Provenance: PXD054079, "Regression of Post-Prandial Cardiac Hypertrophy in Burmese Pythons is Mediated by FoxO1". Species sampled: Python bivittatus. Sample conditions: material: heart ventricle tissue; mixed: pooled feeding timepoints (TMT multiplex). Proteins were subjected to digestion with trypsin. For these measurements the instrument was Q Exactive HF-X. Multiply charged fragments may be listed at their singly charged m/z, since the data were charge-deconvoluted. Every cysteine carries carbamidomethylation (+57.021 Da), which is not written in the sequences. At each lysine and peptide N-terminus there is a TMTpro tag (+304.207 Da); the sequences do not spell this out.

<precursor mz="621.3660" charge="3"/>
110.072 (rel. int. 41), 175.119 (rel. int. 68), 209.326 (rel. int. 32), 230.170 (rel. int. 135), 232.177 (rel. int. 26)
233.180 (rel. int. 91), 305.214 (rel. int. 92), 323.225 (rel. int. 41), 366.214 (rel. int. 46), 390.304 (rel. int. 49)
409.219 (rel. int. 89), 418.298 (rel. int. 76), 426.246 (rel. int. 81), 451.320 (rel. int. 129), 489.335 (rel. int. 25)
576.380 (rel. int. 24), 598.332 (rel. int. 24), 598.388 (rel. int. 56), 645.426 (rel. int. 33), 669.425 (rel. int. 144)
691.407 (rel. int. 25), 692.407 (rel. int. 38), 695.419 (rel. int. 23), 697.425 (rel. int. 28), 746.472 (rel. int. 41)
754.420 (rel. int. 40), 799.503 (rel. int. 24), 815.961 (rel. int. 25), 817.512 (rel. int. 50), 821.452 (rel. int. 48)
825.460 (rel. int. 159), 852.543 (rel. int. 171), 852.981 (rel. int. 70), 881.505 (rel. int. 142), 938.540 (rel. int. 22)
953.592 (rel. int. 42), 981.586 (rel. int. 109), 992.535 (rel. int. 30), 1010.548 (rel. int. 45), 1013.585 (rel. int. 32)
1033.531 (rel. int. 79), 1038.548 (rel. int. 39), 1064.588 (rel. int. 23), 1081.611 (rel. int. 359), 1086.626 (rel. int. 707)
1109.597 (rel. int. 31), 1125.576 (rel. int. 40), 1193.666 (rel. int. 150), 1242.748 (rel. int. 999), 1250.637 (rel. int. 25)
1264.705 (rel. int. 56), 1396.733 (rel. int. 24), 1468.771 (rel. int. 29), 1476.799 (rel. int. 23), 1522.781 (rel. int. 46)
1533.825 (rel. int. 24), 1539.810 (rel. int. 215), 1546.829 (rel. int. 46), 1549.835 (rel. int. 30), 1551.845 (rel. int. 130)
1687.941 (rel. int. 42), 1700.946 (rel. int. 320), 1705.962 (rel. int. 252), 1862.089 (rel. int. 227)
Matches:
- KDEPDAFK, firm
Modified residues: only the fixed ones | Chemical formula: C66[13C]21H139N13[15N]6O24 | Matched intensity: 22% | Bond coverage: 6 of 7 | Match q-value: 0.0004 | Protein: Prolyl 4-hydroxylase subunit alpha-1 (P4HA1, A0A9F2N423) | Species: Python bivittatus
Explained peaks: 1862.089 (precursor), 852.543 (b2), 1193.666 (b5), 669.425 (y3), 881.505 (y5), 451.320 (y1), 981.586 (b3), 305.214 (cleaved tag), 598.388 (y2), 1264.705 (b6), 1010.548 (y6), 953.592 (a3), 1125.576 (y7), 992.535 (y6-H2O)